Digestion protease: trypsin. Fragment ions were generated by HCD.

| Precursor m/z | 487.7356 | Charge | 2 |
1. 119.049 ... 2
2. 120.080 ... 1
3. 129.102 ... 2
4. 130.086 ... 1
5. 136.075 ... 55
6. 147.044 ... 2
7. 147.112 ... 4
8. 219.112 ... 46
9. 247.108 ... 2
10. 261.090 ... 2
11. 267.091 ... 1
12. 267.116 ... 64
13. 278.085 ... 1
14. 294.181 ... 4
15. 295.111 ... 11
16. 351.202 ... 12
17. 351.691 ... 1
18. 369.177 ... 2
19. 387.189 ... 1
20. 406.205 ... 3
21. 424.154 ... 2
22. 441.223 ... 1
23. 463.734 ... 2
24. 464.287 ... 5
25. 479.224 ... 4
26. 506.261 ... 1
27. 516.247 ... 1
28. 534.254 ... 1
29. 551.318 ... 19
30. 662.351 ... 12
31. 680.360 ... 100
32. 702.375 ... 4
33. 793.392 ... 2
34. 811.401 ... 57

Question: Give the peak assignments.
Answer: {"147.112": "y1", "294.181": "y2", "351.202": "y3", "464.287": "y4", "551.318": "y5", "680.360": "y6", "811.401": "y7", "406.205": "y7(2+)", "295.111": "b2", "424.154": "b3", "129.102": "y1-18", "130.086": "y1-17", "662.351": "y6-18", "793.392": "y7-18", "267.116": "a2", "479.224": "prec-17(2+)", "261.090": "internal-ME", "387.189": "internal-ESIG", "120.080": "F immonium", "136.075": "Y immonium"}

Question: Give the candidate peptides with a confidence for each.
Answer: YMESIGFK
Match confidence: 99%